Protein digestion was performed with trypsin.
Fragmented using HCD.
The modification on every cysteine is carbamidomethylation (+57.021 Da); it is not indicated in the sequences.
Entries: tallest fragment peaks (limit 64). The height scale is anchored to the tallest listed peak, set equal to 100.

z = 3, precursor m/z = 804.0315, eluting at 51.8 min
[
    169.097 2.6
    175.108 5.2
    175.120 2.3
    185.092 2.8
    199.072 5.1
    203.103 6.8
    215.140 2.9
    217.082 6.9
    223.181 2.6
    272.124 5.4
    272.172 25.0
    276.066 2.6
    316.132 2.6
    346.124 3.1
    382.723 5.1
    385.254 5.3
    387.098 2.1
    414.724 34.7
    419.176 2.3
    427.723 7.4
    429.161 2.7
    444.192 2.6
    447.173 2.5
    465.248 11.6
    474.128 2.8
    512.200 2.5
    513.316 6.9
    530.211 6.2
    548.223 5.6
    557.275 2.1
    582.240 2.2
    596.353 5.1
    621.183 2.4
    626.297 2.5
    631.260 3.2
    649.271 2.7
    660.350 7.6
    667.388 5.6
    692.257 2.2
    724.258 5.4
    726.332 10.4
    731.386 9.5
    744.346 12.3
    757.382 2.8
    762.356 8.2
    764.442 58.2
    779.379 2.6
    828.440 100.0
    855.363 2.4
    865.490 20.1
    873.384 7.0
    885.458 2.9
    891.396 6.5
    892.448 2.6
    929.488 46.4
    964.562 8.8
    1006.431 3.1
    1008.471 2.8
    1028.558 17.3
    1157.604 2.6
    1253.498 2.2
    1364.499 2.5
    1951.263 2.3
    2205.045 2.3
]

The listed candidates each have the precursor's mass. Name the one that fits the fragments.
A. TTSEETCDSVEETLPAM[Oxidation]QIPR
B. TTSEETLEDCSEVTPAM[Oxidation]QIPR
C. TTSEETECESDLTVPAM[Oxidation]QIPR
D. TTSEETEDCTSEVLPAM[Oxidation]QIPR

Answer: B, TTSEETLEDCSEVTPAM[Oxidation]QIPR. The b and y ion matches total 12 for A, 20 for B, 13 for C and 12 for D.

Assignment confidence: 99%
Fragment assignments:
  175.120 y1
  272.172 y2
  385.254 y3
  513.316 y4
  660.350 y5
  731.386 y6
  828.440 y7
  414.724 y7++
  929.488 y8
  465.248 y8++
  1028.558 y9
  1157.604 y10
  203.103 b2
  419.176 b4
  548.223 b5
  649.271 b6
  762.356 b7
  891.396 b8
  1006.431 b9
  1253.498 b11
  596.353 y5-CH4SO
  667.388 y6-CH4SO
  764.442 y7-CH4SO
  382.723 y7-CH4SO++
  865.490 y8-CH4SO
  964.562 y9-CH4SO
  185.092 b2-H2O
  272.124 b3-H2O
  530.211 b5-H2O
  631.260 b6-H2O
  744.346 b7-H2O
  873.384 b8-H2O
  1364.499 b12-H2O
  175.108 a2
  169.097 internal PA
  199.072 internal SE-H2O
  215.140 internal TL
  217.082 internal SE
  276.066 internal DC
  316.132 internal PAM[Oxidation]
  346.124 internal SEE
  444.192 internal PAM[Oxidation]Q
  447.173 internal TSEE
  557.275 internal PAM[Oxidation]QI